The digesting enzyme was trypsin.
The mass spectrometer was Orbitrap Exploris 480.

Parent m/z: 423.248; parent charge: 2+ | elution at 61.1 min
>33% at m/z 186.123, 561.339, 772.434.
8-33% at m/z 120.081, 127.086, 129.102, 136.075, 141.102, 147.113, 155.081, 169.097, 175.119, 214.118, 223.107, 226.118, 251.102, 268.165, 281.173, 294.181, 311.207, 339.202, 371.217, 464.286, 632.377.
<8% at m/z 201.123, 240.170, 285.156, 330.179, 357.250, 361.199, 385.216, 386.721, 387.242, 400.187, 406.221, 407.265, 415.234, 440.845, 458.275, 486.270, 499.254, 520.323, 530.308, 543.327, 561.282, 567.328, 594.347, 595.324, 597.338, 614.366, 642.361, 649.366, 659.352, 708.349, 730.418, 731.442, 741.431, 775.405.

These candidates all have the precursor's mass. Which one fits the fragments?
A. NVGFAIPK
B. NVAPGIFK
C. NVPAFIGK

The peptide is NVAPGIFK (B).

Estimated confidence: secure, 99%
Annotated peaks: 186.123 a2; 561.339 y5; 294.181 y2; 632.377 y6; 120.081 imm. F; 129.102 y1-H2O; 141.102 int(AP-CO); 169.097 int(AP); 214.118 b2; 147.113 y1; 226.118 int(APG); 155.081 int(PG); 268.165 int(VAP); 281.173 y5²⁺; 127.086 int(PG-CO); 464.286 y4; 339.202 int(APGI); 415.234 int(PGIF); 285.156 b3; 407.265 y3; 731.442 y7